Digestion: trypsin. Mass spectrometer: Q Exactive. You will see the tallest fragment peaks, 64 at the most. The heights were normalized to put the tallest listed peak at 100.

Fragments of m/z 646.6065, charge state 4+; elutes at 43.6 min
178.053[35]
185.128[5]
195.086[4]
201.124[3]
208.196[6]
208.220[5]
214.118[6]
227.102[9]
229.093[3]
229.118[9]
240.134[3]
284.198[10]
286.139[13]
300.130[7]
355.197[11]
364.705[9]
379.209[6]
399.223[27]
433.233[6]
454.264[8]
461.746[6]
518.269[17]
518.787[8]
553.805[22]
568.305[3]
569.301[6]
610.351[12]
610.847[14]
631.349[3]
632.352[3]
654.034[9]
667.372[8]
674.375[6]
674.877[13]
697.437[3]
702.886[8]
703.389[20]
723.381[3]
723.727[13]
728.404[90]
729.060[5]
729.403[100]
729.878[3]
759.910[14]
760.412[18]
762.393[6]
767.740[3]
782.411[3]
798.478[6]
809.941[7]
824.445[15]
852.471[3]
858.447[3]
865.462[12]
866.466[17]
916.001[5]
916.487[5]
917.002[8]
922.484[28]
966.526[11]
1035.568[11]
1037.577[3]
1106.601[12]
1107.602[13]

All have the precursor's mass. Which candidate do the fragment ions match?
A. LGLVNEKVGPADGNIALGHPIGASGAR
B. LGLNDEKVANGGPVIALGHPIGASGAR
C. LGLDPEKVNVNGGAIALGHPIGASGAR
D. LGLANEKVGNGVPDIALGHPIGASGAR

Final answer: C, LGLDPEKVNVNGGAIALGHPIGASGAR.

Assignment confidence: 99%
Fragment assignments: 185.128 internal AI, 195.086 internal GH, 201.124 internal LD-CO, 214.118 internal VN, 227.102 internal PE, 229.093 internal NGG, 229.118 internal LD, 284.198 b3, 286.139 internal GLD, 300.130 internal NGGA, 355.197 internal PEK, 364.705 y8 2+, 379.209 internal ALGH, 399.223 b4, 433.233 y9 2+, 454.264 internal PEKV, 461.746 y10 2+, 518.269 y6, 553.805 y12 2+, 568.305 internal PEKVN, 610.351 y13 2+, 610.847 y13 2+ isotope, 631.349 y7, 667.372 internal PEKVNV, 674.375 y15 2+, 702.886 y16 2+, 728.404 y8, 729.060 y23 3+, 759.910 y17 2+, 760.412 y17 2+ isotope, 852.471 b8, 865.462 y9, 866.466 y19 2+, 916.001 y20 2+, 922.484 y10, 966.526 b9, 1035.568 y11, 1106.601 y12, 1107.602 y12 isotope